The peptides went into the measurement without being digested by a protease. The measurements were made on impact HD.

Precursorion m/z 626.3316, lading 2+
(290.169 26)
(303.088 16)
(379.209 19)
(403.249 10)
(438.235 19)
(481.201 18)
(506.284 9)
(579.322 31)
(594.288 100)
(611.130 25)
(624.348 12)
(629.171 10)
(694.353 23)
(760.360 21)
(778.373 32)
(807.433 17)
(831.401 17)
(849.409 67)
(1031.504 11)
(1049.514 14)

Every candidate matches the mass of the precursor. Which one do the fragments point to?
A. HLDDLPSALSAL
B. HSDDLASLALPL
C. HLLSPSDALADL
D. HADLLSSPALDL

Best fit: A
Count of matched b and y ions: 7 for A, 0 for B, 0 for C and 0 for D.

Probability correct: 0.99
Fragment annotation: 290.169 y3; 403.249 y4; 481.201 b4; 594.288 b5; 760.360 b7-18; 778.373 b7; 831.401 b8-18; 849.409 b8; 1031.504 b10-18; 1049.514 b10